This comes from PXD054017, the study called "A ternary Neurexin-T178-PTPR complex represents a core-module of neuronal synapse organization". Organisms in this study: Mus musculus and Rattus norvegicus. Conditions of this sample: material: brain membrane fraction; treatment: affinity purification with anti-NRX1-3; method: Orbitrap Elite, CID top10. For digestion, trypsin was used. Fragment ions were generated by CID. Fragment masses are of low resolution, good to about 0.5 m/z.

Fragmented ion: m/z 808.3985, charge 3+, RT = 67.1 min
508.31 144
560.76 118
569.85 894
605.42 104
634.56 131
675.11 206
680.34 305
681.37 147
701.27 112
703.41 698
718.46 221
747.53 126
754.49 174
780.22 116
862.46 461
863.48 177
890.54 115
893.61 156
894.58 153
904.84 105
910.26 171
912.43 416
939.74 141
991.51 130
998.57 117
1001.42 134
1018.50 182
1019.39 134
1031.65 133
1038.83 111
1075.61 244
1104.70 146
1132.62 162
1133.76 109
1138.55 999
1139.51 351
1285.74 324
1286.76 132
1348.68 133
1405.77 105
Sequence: KQNAYIATQGPLPETMGDFWR
Posterior probability: 99%
Runners-up: n/a
Modified residues: none; Molecular formula: C109H163N29O32S; Monoisotopic mass: 2422.1740 Da; Share of listed intensity explained: 67%; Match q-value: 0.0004; Measured neutral mass: 2422.174 Da
Peak identities:
ion	m/z
y3	508.31
y9^2	569.85
b5	605.42
b12-H2O^2	634.56
y11^2	675.11
y5	680.34
y5 iso1	681.37
y12^2	703.41
b6	718.46
b14-H2O^2	747.53
b8	890.54
y16^2	910.26
y7	912.43
y17^2	991.51
b10	1075.61
y9	1138.55
y9 iso1	1139.51
b12	1285.74
b12 iso1	1286.76
y11	1348.68
y12	1405.77